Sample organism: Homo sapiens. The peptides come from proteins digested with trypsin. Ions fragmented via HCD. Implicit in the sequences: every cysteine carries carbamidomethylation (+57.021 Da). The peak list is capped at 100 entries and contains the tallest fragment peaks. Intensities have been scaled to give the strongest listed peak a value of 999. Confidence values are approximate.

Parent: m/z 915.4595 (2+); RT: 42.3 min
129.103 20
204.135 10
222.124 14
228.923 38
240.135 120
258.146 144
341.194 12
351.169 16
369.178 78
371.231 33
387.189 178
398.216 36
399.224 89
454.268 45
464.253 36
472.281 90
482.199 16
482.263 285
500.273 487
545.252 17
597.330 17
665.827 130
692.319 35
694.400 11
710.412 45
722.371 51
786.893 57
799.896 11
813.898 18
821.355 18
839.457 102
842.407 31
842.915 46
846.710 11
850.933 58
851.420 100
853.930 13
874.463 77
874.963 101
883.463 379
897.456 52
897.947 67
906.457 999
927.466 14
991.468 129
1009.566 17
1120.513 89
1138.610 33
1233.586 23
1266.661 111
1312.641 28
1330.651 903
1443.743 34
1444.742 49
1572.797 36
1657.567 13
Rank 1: EKEIPIEGLEFM[+15.9949]GHGK (99%)
Mods: oxidation on M12
Monoisotopic mass: 1828.9029 Da
Explained intensity: 86%
Bonds covered: 14 of 15
Source protein: TP53-regulated inhibitor of apoptosis 1 (TRIAP1, O43715)
Location: 54-69
Species: Homo sapiens
Observed mass: 1828.904 Da
Order not shown by the fragments: G8-L9
Peaks accounted for:
mz,ion
129.103,y1-H2O+
204.135,y2+
240.135,b2-H2O+
258.146,b2+
341.194,y3+
369.178,b3-H2O+
371.231,int KEI
387.189,b3+
398.216,y4+
472.281,a4+
482.263,b4-H2O+
500.273,b4+
545.252,y5+
597.330,b5+
665.827,y12++
692.319,y6+
710.412,b6+
722.371,y13++
786.893,y14++
813.898,b14++
821.355,y7+
839.457,b7+
842.407,b15++
842.915,b15++ 13C
850.933,y15++
883.463,prec-CH4SO++
906.457,prec-H2O++
927.466,y9-CH4SO+
991.468,y9+
1009.566,b9+
1120.513,y10+
1138.610,b10+
1233.586,y11+
1312.641,y12-H2O+
1330.651,y12+
1443.743,y13+
1444.742,y13+ 13C
1572.797,y14+